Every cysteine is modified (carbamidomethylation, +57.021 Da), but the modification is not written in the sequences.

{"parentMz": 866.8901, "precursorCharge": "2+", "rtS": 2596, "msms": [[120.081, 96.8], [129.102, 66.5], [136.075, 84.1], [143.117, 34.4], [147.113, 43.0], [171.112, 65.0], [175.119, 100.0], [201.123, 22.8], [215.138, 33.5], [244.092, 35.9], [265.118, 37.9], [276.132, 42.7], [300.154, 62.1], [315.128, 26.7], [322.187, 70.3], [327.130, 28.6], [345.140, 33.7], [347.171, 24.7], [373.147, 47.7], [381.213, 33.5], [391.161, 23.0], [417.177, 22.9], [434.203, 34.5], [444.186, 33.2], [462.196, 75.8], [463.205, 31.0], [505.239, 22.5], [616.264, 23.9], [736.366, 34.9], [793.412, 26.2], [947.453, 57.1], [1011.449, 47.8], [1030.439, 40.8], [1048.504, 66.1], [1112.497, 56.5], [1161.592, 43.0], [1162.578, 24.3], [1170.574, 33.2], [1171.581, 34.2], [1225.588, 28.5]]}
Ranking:
1. AGDTYLTGAM(+15.99)GIEFDR	0.90
PTMs: oxidation on M10 | Formula: C74H113N19O27S | Precursor error: -6.8 ppm | Matched intensity: 44% | Cleavages seen: 7 of 15 | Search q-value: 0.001
Explained peaks: 120.081 [imm F], 136.075 [imm Y], 175.119 [y1], 244.092 [b3], 300.154 [GIE internal], 327.130 [b4-H2O], 345.140 [b4], 736.366 [y6], 947.453 [y9-CH4SO], 1011.449 [y9], 1048.504 [y10-CH4SO], 1112.497 [y10], 1161.592 [y11-CH4SO], 1225.588 [y11]

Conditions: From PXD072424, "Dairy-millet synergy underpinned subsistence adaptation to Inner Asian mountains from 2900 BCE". The sample: organism: Homo sapiens; material: dental calculus; extract: EDTA demineralization, FASP tryptic digest. enzyme=trypsin. Which instrument? Q Exactive HF.